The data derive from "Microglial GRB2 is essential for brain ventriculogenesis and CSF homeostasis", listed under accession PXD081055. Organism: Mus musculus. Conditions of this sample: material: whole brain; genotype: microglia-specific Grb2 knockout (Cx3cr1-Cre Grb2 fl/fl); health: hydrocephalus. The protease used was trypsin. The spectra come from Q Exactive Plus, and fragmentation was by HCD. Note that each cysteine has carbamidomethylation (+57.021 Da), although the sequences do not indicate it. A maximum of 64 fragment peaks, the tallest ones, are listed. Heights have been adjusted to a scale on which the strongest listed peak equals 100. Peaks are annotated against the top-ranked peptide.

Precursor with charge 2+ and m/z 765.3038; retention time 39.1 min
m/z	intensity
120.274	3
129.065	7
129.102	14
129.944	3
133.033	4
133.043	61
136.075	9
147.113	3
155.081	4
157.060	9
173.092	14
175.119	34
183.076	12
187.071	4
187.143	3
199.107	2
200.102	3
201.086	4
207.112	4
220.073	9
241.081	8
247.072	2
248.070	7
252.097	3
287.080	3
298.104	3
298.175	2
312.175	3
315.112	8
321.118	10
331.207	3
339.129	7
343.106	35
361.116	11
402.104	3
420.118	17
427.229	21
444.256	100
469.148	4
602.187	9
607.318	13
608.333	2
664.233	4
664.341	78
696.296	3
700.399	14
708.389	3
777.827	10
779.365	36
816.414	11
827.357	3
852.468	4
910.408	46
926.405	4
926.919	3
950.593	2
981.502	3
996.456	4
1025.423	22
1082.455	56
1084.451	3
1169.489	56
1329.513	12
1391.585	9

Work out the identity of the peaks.
y1 +R = 175.119, y3 +GV = 331.207, y4 +P(ox) = 444.256, y5 +Y = 607.318, y6 +G = 664.341, y7 +D = 779.365, y8 +M = 910.408, y9 +D = 1025.423, y10 +G = 1082.455, y11 +S = 1169.489, y12 +C = 1329.513, b2 +EA = 201.086, b3 +C = 361.116, y4-NH3 = 427.229, b2-H2O = 183.076, b3-H2O = 343.106, b6-H2O = 602.187, a2 = 173.092, CS-CO internal = 220.073, DM internal = 247.072, CS internal = 248.070, CSGD internal = 420.118, C(cam) immonium = 133.043, Y immonium = 136.075

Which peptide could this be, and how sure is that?
EACSGDMDGYP(ox)GVR
Conf.: near certain
Close rivals: none found